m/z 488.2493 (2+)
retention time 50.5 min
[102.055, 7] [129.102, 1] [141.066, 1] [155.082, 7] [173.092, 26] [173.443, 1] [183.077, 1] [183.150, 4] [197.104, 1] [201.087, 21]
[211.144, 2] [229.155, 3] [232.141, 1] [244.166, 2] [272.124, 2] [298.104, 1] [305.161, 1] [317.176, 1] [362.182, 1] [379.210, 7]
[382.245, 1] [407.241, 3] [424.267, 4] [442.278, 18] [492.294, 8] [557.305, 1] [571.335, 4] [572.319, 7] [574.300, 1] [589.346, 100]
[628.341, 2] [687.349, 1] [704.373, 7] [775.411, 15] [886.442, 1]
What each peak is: 102.055 -> imm(E), 173.092 -> a2, 183.077 -> b2-H2O, 183.150 -> internal PL-CO, 201.087 -> b2, 211.144 -> internal PL, 272.124 -> b3, 305.161 -> y2-NH3, 362.182 -> y3-NH3, 379.210 -> y3, 424.267 -> internal PLGR, 492.294 -> y4, 572.319 -> y5-NH3, 589.346 -> y5, 687.349 -> y6-NH3, 704.373 -> y6, 775.411 -> y7, 886.442 -> y8-H2O
Candidate: AEADPLGRF
Confidence: near certain, 99%
Next best: -
PTMs: none; Calculated monoisotopic mass: 974.4821 Da; Explained intensity: 81%; Backbone bonds with an ion: 5 of 8; Protein match: E3 ubiquitin-protein ligase RNF114 (RNF114, Q9Y508); Measured neutral mass: 974.484 Da; Order not fixed by the main ion series: A1-E2, G7-F9

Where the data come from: The sample was obtained from Homo sapiens. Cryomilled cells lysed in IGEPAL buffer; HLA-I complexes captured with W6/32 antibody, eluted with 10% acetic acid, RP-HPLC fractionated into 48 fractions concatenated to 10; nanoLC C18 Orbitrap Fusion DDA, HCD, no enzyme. Proteolytic digestion was not part of the sample preparation. MS used: Orbitrap Fusion.